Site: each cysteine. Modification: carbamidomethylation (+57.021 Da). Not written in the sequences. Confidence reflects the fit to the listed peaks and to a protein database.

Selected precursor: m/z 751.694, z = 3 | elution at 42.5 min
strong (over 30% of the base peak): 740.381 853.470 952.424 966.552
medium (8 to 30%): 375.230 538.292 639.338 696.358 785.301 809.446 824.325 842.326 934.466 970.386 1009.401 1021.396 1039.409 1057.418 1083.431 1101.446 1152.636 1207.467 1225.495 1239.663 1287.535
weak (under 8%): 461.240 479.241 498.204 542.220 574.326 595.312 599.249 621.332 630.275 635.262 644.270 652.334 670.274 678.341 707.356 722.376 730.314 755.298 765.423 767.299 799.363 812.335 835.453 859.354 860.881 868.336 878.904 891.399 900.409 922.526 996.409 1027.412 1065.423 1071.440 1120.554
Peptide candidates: {"FSLPSDNTQSWLLTTYLDK and an aluminium ion in place of three protons (+23.958 Da), position not fixed by the fragments": "90%"}
Observed mass: 2252.060 Da
Annotation: y3 = 375.230; y4 = 538.292; y5 = 639.338; y6 = 740.381; y7 = 853.470; y8 = 966.552; y9 = 1152.636; y10 = 1239.663; b7 = 785.301; b10 = 1101.446; b11 = 1287.535; y5-H2O = 621.332; y6-H2O = 722.376; y7-H2O = 835.453; b7-H2O = 767.299; b8-H2O = 868.336; b9-H2O = 996.409; b10-H2O = 1083.431

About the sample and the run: organism=Arabidopsis thaliana. Recorded for this sample: strain: Col-0; time: 2.5 weeks growth; medium: soil, 16 hour photoperiod. Peptides were produced with trypsin as the protease. The instrument in this experiment was Q Exactive.